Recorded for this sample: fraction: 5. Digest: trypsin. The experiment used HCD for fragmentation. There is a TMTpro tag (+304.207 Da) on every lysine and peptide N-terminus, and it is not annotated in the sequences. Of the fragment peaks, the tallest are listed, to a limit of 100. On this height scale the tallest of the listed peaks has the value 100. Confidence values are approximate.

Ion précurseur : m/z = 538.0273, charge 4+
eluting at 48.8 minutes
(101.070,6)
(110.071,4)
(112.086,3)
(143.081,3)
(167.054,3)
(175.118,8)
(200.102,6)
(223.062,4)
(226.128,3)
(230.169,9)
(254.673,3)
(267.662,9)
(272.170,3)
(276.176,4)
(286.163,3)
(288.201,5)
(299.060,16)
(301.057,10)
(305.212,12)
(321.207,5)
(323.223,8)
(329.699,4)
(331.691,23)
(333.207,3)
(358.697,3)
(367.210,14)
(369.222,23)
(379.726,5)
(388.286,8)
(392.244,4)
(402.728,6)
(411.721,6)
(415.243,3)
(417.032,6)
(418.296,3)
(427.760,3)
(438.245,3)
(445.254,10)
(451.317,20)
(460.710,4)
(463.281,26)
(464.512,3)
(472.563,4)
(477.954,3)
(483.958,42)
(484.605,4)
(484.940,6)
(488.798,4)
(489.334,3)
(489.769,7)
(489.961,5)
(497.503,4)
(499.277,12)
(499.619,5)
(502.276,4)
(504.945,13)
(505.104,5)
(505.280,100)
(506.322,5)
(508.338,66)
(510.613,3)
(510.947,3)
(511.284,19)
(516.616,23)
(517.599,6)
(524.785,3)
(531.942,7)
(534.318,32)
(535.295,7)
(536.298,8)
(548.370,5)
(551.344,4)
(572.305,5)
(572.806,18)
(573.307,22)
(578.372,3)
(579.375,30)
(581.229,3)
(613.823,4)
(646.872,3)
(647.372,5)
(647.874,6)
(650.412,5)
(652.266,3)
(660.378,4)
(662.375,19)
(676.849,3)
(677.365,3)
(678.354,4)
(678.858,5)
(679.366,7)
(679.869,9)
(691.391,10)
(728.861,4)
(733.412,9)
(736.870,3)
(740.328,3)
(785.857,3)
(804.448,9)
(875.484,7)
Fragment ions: imm(Q) (101.07); internal AAG (200.10); y2²⁺ (254.67); tag ion (305.21); b1 (392.24); y1 (451.32); b2 (463.28); a3 (506.32); y2 (508.34); y8-H3PO4²⁺ (524.79); b3 (534.32); y3 (579.38); y4 (650.41); b4 (662.38); b5 (733.41); b6 (804.45); b7 (875.48)
Top hit: SAAQAAAQTNS[Phospho]NAAGK
Est. probability: 70%
Not ruled out: SAAQAAAQT[Phospho]NSNAAGK [30%]
Localization is not certain.
Precursor neutral mass: 2148.080 Da